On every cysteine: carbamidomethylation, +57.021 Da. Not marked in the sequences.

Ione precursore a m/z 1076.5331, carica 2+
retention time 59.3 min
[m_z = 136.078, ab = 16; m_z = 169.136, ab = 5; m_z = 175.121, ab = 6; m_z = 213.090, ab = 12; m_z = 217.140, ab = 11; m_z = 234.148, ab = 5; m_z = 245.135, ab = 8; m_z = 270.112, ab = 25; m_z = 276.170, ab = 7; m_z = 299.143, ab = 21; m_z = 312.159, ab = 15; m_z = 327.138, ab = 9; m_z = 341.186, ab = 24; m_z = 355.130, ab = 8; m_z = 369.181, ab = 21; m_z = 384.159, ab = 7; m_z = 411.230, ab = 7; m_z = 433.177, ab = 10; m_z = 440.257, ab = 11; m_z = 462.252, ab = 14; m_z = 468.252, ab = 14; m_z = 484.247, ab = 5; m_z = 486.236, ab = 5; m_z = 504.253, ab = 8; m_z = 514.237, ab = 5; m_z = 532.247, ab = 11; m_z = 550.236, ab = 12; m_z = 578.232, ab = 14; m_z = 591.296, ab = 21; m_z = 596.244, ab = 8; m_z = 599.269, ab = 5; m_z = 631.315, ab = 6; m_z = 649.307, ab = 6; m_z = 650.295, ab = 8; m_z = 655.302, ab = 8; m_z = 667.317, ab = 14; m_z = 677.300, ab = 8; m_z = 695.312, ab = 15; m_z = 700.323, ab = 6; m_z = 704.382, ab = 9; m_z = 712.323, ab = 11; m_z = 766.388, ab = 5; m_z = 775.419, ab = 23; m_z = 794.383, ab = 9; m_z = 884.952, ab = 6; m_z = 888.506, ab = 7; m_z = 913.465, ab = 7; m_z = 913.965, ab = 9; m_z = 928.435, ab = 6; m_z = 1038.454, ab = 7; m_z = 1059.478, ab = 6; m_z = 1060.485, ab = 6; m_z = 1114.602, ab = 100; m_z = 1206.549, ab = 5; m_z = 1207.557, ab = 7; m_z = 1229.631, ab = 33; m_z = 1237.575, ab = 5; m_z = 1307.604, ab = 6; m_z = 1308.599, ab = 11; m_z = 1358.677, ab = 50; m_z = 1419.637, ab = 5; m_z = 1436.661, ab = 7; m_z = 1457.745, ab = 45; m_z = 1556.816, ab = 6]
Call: YYGPDVVEDPEIAIEWTR
P(correct): 0.99
Lower-ranked matches: none found
Formula: C99H142N22O32
Calculated monoisotopic mass: 2151.0161 Da
Precursor mass error: +16.5 ppm
Intensity explained: 71%
Cleavages seen: 14 of 17
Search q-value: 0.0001
Species: Carnobacterium maltaromaticum
Order not shown by the fragments: P4-D5, P10-E11
Ion assignments: imm. Y 136.078 | y1 175.121 | internal PD 213.090 | internal GPD 270.112 | y2 276.170 | a2 299.143 | internal PDV 312.159 | b2 327.138 | internal GPDV 369.181 | b3 384.159 | internal PDVV 411.230 | internal YGPD 433.177 | y3 462.252 | b5-H2O 578.232 | y4 591.296 | b5 596.244 | internal PDVVED 655.302 | a6 667.317 | b6-H2O 677.300 | b6 695.312 | y5 704.382 | a7 766.388 | y6 775.419 | b7 794.383 | y15++ 884.952 | y7 888.506 | y16++ 913.465 | y16++ iso1 913.965 | b9 1038.454 | y9 1114.602 | y10 1229.631 | y11 1358.677 | y12 1457.745 | y13 1556.816

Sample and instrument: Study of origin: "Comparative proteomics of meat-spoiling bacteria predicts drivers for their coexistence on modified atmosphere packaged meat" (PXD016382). The sample: material: bacterial cells; medium: meat simulation medium; time: exponential growth phase. Digestion protease: trypsin. Acquisition details: instrument Q Exactive HF-X, fragmentation HCD.